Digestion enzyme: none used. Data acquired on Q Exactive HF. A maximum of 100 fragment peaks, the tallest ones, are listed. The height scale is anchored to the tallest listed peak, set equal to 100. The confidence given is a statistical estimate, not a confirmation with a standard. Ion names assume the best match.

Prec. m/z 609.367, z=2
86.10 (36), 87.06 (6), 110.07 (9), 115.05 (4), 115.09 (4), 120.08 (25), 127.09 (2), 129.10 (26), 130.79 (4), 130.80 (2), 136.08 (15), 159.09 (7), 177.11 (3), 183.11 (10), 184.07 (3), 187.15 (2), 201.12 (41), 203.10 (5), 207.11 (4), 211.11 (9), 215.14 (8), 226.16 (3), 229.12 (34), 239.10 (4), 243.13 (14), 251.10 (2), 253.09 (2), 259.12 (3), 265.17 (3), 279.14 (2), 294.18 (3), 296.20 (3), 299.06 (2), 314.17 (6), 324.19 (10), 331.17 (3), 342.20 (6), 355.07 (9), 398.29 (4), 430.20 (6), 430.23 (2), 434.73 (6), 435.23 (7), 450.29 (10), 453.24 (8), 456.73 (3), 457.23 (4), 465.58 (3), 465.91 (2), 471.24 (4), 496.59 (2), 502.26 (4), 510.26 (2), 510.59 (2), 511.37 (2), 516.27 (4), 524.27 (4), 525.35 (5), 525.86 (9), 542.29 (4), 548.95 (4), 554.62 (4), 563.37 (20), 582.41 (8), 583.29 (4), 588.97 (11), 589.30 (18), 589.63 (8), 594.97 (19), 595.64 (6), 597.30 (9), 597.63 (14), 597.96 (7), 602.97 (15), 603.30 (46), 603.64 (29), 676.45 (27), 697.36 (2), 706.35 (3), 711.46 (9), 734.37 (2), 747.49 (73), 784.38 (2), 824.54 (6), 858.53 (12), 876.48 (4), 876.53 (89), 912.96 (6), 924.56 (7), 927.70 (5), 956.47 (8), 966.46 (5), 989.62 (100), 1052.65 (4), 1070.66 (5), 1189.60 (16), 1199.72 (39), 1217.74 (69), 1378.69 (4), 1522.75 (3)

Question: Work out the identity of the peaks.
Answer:
y2 +KF	294.18
y3 +R	450.29
y4 +L	563.37
y5 +L	676.45
y6 +A	747.49
y7 +E	876.53
y8 +I	989.62
b2 +EV	229.12
b3 +I	342.20
b4 +E	471.24
b5 +A	542.29
b8 +LLR	924.56
b9 +K	1052.65
y7-H2O	858.53
b2-H2O	211.11
b3-H2O	324.19
b4-H2O	453.24
b5-H2O	524.27
a2	201.12
parent	1217.74
int IE-CO	215.14
int IE	243.13
int IEA	314.17
int LRK	398.29
int LLRK	511.37
Imm-L/I	86.10
Imm-F	120.08

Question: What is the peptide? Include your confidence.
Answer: EVIEALLRKF
Probability: 99%